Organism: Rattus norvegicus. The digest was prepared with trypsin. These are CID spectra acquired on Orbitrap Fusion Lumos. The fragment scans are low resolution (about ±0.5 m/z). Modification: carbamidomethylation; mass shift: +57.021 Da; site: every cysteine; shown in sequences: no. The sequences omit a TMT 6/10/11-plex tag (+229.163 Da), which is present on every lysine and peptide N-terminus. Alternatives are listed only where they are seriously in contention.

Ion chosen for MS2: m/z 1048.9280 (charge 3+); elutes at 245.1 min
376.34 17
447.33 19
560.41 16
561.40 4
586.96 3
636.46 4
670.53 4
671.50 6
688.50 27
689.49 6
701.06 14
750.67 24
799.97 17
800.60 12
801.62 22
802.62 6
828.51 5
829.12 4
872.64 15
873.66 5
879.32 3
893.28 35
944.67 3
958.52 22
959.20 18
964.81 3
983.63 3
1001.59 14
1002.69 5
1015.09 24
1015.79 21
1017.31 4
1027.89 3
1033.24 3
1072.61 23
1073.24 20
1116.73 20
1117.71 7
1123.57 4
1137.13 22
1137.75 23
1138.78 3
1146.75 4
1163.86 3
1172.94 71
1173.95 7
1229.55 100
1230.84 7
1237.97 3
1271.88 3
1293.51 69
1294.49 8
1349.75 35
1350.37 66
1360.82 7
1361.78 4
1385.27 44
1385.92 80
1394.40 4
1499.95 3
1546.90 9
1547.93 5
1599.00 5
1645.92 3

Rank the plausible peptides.
LKNEGATVEVVGEMLDEAIQLAK
Estimated confidence: almost certain

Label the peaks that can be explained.
mz,ion
376.34,y1+
447.33,y2+
560.41,y3+
688.50,y4+
801.62,y5+
872.64,y6+
1001.59,y7+
1116.73,y8+
1360.82,y10+
1546.90,y12+
1645.92,y13+
586.96,b7++
1271.88,b8+
636.46,b8++
701.06,b9++
1499.95,b10+
750.67,b10++
1599.00,b11+
799.97,b11++
828.51,b12++
893.28,b13++
958.52,b14++
1015.09,b15++
1072.61,b16++
1137.13,b17++
1172.94,b18++
1229.55,b19++
1293.51,b20++
1349.75,b21++
1385.27,b22++
670.53,y4-H2O+
671.50,y4-NH3+
1163.86,b18-H2O++
561.40,y3+ iso1
689.49,y4+ iso1
802.62,y5+ iso1
873.66,y6+ iso1
1002.69,y7+ iso1
1117.71,y8+ iso1
1361.78,y10+ iso1
1547.93,y12+ iso1

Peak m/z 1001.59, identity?
m/z 1001.59: y7+, the last 7 residues (EAIQLAK), charge 1+.

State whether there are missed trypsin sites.
The count is 1, after K2.

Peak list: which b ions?
b7, b8, b9, b10, b11, b12, b13, b14, b15, b16, b17, b18, b19, b20, b21 and b22.

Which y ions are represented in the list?
y1, y2, y3, y4, y5, y6, y7, y8, y10, y12 and y13.